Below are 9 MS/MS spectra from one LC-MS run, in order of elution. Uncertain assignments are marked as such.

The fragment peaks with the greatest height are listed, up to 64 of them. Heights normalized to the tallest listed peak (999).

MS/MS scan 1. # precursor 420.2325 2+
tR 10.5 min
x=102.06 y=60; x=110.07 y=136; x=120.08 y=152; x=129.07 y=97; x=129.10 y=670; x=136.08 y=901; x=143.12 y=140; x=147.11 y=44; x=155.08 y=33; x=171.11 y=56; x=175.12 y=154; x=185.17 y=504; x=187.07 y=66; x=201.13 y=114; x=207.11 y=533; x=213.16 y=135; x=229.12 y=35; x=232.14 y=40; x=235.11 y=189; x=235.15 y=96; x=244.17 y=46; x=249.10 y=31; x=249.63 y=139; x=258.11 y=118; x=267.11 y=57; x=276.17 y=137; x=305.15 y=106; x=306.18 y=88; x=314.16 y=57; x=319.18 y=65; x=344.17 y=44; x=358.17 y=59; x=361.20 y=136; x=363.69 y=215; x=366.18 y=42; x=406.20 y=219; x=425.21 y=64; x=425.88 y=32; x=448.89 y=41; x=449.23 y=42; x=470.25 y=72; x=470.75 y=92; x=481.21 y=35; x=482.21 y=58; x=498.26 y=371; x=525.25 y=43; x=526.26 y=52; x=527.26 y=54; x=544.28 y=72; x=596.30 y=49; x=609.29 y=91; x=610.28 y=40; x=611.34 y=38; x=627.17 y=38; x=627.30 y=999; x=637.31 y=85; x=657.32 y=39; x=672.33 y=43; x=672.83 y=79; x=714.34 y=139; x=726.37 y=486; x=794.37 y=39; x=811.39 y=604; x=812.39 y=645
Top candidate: LVETYSK
P(correct): 0.30
Labelled peaks:
x=102.06 y=60 <imm. E>; x=110.07 y=136 <?>; x=120.08 y=152 <?>; x=129.07 y=97 <?>; x=129.10 y=670 <y1-H2O>; x=136.08 y=901 <imm. Y>; x=143.12 y=140 <?>; x=147.11 y=44 <y1>; x=155.08 y=33 <?>; x=171.11 y=56 <?>; x=175.12 y=154 <?>; x=185.17 y=504 <a2>; x=187.07 y=66 <?>; x=201.13 y=114 <?>; x=207.11 y=533 <?>; x=213.16 y=135 <b2>; x=229.12 y=35 <?>; x=232.14 y=40 <?>; x=235.11 y=189 <?>; x=235.15 y=96 <?>; x=244.17 y=46 <?>; x=249.10 y=31 <?>; x=249.63 y=139 <y4^2>; x=258.11 y=118 <?>; x=267.11 y=57 <?>; x=276.17 y=137 <?>; x=305.15 y=106 <y5-H2O^2>; x=306.18 y=88 <?>; x=314.16 y=57 <y5^2>; x=319.18 y=65 <?>; x=344.17 y=44 <?>; x=358.17 y=59 <?>; x=361.20 y=136 <?>; x=363.69 y=215 <y6^2>; x=366.18 y=42 <?>; x=406.20 y=219 <?>; x=425.21 y=64 <?>; x=425.88 y=32 <?>; x=448.89 y=41 <?>; x=449.23 y=42 <?>; x=470.25 y=72 <?>; x=470.75 y=92 <?>; x=481.21 y=35 <?>; x=482.21 y=58 <?>; x=498.26 y=371 <y4>; x=525.25 y=43 <?>; x=526.26 y=52 <?>; x=527.26 y=54 <?>; x=544.28 y=72 <?>; x=596.30 y=49 <?>; x=609.29 y=91 <y5-H2O>; x=610.28 y=40 <?>; x=611.34 y=38 <?>; x=627.17 y=38 <?>; x=627.30 y=999 <y5>; x=637.31 y=85 <?>; x=657.32 y=39 <?>; x=672.33 y=43 <?>; x=672.83 y=79 <?>; x=714.34 y=139 <?>; x=726.37 y=486 <y6>; x=794.37 y=39 <?>; x=811.39 y=604 <?>; x=812.39 y=645 <?>
Probably mixed in: AYVAGEFKPGGGSHSGR (4+, m/z 419.96): y1 175.12, y2 232.14, b2 235.11, y3 319.18, y7 657.32, y8 714.34, y9 811.39

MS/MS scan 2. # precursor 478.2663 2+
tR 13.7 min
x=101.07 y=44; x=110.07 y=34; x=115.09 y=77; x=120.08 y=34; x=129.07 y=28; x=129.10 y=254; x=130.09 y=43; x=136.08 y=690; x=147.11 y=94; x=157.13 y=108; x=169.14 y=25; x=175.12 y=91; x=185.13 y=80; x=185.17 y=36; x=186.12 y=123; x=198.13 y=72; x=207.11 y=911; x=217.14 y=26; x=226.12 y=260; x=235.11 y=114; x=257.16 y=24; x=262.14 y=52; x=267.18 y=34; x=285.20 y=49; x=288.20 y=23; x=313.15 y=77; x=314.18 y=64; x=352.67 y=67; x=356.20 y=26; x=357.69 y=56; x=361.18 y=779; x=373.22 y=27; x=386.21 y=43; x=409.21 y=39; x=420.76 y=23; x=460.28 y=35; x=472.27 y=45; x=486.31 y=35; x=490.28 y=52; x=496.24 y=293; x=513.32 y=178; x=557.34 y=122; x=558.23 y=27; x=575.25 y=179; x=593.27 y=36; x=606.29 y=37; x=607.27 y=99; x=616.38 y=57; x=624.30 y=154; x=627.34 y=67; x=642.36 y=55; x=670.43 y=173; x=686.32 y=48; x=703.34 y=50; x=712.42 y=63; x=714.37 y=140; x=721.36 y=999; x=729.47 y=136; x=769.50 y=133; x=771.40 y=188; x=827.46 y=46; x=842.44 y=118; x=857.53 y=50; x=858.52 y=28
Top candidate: LAEEPQLR
P(correct): 0.90
Chemical formula: C41H70N12O14; Precursor error: +4.8 ppm; Intensity explained: 12%; Residues the ladder does not order: P5-Q6
Labelled peaks:
x=101.07 y=44 <imm. Q>; x=110.07 y=34 <?>; x=115.09 y=77 <?>; x=120.08 y=34 <?>; x=129.07 y=28 <?>; x=129.10 y=254 <?>; x=130.09 y=43 <?>; x=136.08 y=690 <?>; x=147.11 y=94 <?>; x=157.13 y=108 <a2>; x=169.14 y=25 <?>; x=175.12 y=91 <y1>; x=185.13 y=80 <b2>; x=185.17 y=36 <?>; x=186.12 y=123 <?>; x=198.13 y=72 <?>; x=207.11 y=911 <?>; x=217.14 y=26 <?>; x=226.12 y=260 <?>; x=235.11 y=114 <?>; x=257.16 y=24 <y4^2>; x=262.14 y=52 <?>; x=267.18 y=34 <?>; x=285.20 y=49 <?>; x=288.20 y=23 <y2>; x=313.15 y=77 <?>; x=314.18 y=64 <b3>; x=352.67 y=67 <?>; x=356.20 y=26 <?>; x=357.69 y=56 <?>; x=361.18 y=779 <?>; x=373.22 y=27 <?>; x=386.21 y=43 <y6^2>; x=409.21 y=39 <?>; x=420.76 y=23 <?>; x=460.28 y=35 <?>; x=472.27 y=45 <?>; x=486.31 y=35 <?>; x=490.28 y=52 <?>; x=496.24 y=293 <?>; x=513.32 y=178 <y4>; x=557.34 y=122 <?>; x=558.23 y=27 <?>; x=575.25 y=179 <?>; x=593.27 y=36 <?>; x=606.29 y=37 <?>; x=607.27 y=99 <?>; x=616.38 y=57 <?>; x=624.30 y=154 <?>; x=627.34 y=67 <?>; x=642.36 y=55 <y5>; x=670.43 y=173 <?>; x=686.32 y=48 <?>; x=703.34 y=50 <?>; x=712.42 y=63 <?>; x=714.37 y=140 <?>; x=721.36 y=999 <?>; x=729.47 y=136 <?>; x=769.50 y=133 <?>; x=771.40 y=188 <y6>; x=827.46 y=46 <?>; x=842.44 y=118 <y7>; x=857.53 y=50 <?>; x=858.52 y=28 <?>
Probably mixed in: GKVIALPTR (2+, m/z 477.81): b2 186.12, b3 285.20, y3 373.22, y4 486.31, y5 557.34, y6 670.43, y7 769.50

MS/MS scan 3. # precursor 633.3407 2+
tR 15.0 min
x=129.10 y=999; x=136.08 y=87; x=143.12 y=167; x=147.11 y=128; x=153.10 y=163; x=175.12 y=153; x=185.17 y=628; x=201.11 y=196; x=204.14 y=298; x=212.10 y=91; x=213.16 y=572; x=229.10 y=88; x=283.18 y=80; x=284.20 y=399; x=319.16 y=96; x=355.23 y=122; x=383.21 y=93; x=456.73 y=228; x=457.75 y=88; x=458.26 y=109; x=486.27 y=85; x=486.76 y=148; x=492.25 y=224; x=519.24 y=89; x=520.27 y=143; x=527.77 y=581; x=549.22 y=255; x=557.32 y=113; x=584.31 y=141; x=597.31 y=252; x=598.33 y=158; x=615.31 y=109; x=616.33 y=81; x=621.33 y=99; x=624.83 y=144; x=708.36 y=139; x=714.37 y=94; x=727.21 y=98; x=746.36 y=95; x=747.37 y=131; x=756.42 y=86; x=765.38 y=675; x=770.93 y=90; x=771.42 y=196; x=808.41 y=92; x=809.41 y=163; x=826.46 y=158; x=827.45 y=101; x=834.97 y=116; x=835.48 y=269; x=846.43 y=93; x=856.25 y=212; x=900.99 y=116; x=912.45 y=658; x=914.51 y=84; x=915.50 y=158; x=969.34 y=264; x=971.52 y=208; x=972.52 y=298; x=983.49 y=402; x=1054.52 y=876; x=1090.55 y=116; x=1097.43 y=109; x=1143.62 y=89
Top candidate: none found

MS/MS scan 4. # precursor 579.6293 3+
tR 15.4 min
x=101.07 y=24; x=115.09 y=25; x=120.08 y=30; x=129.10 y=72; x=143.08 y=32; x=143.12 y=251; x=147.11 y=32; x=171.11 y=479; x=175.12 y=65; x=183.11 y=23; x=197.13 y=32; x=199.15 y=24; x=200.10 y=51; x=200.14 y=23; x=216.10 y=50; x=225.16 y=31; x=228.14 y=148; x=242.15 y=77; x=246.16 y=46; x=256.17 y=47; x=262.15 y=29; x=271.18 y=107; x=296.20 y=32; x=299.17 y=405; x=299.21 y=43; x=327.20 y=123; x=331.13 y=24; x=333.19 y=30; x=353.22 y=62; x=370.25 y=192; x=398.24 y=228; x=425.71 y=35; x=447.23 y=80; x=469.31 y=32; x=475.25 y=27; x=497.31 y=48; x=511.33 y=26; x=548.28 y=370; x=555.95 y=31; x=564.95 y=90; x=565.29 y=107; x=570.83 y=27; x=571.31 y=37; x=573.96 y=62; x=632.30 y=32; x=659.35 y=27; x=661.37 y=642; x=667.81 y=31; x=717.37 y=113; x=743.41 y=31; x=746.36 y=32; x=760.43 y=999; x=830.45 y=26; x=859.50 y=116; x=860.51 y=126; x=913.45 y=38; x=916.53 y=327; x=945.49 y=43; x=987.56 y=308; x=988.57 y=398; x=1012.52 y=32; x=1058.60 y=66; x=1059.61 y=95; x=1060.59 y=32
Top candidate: unidentified
Part of the spectrum fits: VAAGVVITNASR (2+, m/z 579.34): b2 171.11, y1 175.12, b3 242.15, y2 262.15, b4 299.17, b5 398.24, y4 447.23, b6 497.31, y5 548.28, y6 661.37, y7 760.43, y8 859.50, y9 916.53, y10 987.56, y11 1058.60

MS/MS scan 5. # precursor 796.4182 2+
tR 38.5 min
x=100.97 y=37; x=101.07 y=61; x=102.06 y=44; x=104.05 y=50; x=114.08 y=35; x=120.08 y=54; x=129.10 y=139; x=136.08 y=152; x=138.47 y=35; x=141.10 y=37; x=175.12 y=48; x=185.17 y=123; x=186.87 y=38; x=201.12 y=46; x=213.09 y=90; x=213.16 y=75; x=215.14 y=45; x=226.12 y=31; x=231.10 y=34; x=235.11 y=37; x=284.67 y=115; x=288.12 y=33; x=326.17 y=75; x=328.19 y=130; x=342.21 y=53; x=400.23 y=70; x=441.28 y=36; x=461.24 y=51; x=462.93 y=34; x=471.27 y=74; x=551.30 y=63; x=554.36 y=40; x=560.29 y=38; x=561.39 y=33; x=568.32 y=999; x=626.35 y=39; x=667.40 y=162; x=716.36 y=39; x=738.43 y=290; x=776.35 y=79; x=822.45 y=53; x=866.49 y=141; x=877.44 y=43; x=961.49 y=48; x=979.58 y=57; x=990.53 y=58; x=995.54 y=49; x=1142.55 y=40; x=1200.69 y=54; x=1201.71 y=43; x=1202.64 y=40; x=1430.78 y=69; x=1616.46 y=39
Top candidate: unknown
Part of the spectrum fits: VLDLLNAKYGITEPDLYSAELQAVPAGPAR (4+, m/z 796.94): b2 213.16, b5 554.36, y6 568.32, y8 738.43, y9 866.49, b11 1200.69

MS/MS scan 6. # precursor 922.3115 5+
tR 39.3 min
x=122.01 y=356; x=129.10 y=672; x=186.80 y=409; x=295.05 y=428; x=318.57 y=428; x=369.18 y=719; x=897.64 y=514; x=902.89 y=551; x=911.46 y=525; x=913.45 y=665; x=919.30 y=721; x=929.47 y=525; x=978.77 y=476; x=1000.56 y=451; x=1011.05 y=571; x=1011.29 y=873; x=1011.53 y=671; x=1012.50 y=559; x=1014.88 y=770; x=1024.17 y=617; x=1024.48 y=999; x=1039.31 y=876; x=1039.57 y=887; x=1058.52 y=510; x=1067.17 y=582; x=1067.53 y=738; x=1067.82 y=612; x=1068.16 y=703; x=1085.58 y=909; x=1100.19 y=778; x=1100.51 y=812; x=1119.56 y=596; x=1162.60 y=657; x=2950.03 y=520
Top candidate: unassigned

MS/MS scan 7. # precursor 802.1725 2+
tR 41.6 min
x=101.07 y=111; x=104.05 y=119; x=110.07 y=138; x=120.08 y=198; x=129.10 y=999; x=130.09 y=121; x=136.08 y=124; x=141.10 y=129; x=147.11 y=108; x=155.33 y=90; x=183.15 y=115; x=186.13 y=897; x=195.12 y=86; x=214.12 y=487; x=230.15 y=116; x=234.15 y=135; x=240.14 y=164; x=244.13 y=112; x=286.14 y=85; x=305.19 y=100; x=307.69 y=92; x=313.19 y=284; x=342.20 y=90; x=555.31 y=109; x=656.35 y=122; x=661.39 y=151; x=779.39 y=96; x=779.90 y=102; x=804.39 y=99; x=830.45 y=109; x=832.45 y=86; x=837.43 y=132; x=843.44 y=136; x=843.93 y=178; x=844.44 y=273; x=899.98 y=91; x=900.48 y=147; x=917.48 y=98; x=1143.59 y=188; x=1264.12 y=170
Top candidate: not identified

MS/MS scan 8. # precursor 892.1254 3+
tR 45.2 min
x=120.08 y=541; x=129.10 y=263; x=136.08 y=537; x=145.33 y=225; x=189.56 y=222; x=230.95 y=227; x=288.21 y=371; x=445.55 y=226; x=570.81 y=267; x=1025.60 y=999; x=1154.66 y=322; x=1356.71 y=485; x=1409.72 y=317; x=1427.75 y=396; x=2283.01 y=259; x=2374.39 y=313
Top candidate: VVYSGEEALEAVASDEPDVVVLDLR
P(correct): 0.60
Labelled peaks:
x=120.08 y=541 <?>; x=129.10 y=263 <?>; x=136.08 y=537 <imm. Y>; x=145.33 y=225 <?>; x=189.56 y=222 <?>; x=230.95 y=227 <?>; x=288.21 y=371 <y2>; x=445.55 y=226 <?>; x=570.81 y=267 <?>; x=1025.60 y=999 <y9>; x=1154.66 y=322 <y10>; x=1356.71 y=485 <y12>; x=1409.72 y=317 <?>; x=1427.75 y=396 <y13>; x=2283.01 y=259 <?>; x=2374.39 y=313 <?>

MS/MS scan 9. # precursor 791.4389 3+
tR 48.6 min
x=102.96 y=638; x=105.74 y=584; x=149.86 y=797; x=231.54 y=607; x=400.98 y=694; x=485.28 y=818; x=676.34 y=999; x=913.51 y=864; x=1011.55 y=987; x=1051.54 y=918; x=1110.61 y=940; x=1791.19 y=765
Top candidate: IAQKLNPDMVIVNFIAADFPR
P(correct): 0.45
Labelled peaks:
x=102.96 y=638 <?>; x=105.74 y=584 <?>; x=149.86 y=797 <?>; x=231.54 y=607 <?>; x=400.98 y=694 <?>; x=485.28 y=818 <?>; x=676.34 y=999 <y6>; x=913.51 y=864 <?>; x=1011.55 y=987 <b9>; x=1051.54 y=918 <?>; x=1110.61 y=940 <b10>; x=1791.19 y=765 <?>

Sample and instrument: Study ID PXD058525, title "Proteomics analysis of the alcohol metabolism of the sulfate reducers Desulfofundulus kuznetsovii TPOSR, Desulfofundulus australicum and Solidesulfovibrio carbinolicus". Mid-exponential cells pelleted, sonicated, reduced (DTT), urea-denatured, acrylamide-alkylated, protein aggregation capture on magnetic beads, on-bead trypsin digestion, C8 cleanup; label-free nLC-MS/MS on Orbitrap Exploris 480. Recorded for this sample: material: cells; genotype: wild type; treatment: electron donor: ethanol; dose: 20 mM; medium: sulfate basal medium with cobalt and vitamin B12; time: mid-exponential phase. Protein cleavage by trypsin. Note that the data were acquired on Orbitrap Exploris 480 with HCD fragmentation.